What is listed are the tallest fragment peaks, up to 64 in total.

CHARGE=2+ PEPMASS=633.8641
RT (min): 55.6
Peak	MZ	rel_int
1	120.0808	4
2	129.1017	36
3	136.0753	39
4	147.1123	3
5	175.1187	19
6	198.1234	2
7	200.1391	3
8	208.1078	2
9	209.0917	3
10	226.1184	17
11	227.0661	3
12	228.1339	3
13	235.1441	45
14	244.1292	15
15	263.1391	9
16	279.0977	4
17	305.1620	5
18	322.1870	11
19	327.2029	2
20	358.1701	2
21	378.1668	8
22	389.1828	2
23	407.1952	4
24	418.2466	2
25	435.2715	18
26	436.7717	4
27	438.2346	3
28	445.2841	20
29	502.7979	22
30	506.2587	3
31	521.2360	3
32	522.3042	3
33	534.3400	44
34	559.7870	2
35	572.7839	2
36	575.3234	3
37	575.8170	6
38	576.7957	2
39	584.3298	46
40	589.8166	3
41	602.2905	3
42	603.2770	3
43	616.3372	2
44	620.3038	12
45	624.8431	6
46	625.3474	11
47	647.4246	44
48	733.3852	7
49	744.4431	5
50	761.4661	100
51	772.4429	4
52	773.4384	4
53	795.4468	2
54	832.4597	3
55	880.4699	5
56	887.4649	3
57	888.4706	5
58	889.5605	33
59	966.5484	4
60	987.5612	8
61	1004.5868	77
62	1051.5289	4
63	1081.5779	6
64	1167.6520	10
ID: VYDKNIVLFR
Match confidence: very high, 99%
Modifications: none
Monoisotopic mass: 1265.7132 Da
Precursor mass error: +0.3 ppm
Stretches of unproven order: none
Fragment ions: y6 at 761.4661, y8 at 1004.5868, y9 2+ at 584.3298, a2 at 235.1441, y5 at 647.4246, y4 at 534.3400, immonium Y at 136.0753, y7 at 889.5605, y8 2+ at 502.7979, y7 2+ at 445.2841, y1 at 175.1187, y3 at 435.2715, internal DK at 244.1292, b5 at 620.3038, precursor-NH3 2+ at 625.3474, y2 at 322.1870, y9 at 1167.6520, b2 at 263.1391, b3 at 378.1668, y8-NH3 at 987.5612, b6 at 733.3852, y9-NH3 2+ at 575.8170, y6-NH3 at 744.4431, y2-NH3 at 305.1620, y7-NH3 2+ at 436.7717, internal YDK at 407.1952, immonium F at 120.0808, internal YD at 279.0977, y9-H2O 2+ at 575.3234, b5-NH3 at 603.2770, b7 at 832.4597, b5-H2O at 602.2905, internal NI-CO at 200.1391, internal YDKN at 521.2360, b4 at 506.2587, internal NI at 228.1339, internal NIV at 327.2029, y3-NH3 at 418.2466, internal DKN at 358.1701

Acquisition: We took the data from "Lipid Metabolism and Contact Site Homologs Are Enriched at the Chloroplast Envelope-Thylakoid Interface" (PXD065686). Organism of origin: Lathyrus oleraceus. Sample conditions: material: chloroplast membrane fraction; extract: sucrose gradient membrane fraction, in-gel tryptic digest. For digestion, trypsin was used. Data were collected on Orbitrap Eclipse.